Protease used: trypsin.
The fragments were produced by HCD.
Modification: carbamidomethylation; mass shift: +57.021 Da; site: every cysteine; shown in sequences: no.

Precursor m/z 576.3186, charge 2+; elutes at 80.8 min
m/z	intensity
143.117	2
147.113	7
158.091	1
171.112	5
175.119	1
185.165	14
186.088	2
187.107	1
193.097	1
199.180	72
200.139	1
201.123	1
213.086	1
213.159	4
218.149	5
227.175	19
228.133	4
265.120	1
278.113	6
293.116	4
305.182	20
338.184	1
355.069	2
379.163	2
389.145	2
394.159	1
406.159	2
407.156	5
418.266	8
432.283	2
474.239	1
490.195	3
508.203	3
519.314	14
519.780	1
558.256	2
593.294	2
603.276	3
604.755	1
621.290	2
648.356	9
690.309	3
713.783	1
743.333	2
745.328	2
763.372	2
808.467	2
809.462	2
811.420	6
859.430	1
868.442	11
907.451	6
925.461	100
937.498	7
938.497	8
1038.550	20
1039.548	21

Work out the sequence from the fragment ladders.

Precursor at m/z 576.3186 and 2+, hence neutral mass 1150.623 Da.

The y series goes from the C-terminus, and its starting value is water plus a proton (19.018):
y1 147.113: +128.095 = K
y2 218.149: +71.036 = A
y3 305.182: +87.033 = S
y4 418.266: +113.084 = L/I
y5 519.314: +101.048 = T
y6 648.356: +129.042 = E
y7 811.420: +163.064 = Y
y8 868.442: +57.022 = G
y9 925.461: +57.019 = G
y10 1038.550: +113.089 = L/I
Subtracting the last y ion from MH+: 113.08 = L/I

ILGGYETLSAK matches; calculated mass 1150.623 Da. The ladders do not distinguish L from I.

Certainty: 99%
Annotated peaks: {"internal-LG-28": 143.117, "y1": 147.113, "internal-LG": 171.112, "a2": 199.180, "y2-18": 200.139, "y2-17": 201.123, "y2": 218.149, "b2": 227.175, "internal-LGG": 228.133, "internal-YE-28": 265.120, "internal-GGY": 278.113, "internal-YE": 293.116, "y3": 305.182, "internal-YET": 394.159, "internal-GGYE": 407.156, "y4": 418.266, "y5": 519.314, "y10^2": 519.780, "y6": 648.356, "y7": 811.420, "y8": 868.442, "y9-18": 907.451, "y9": 925.461, "y10": 1038.550, "y10 13C": 1039.548}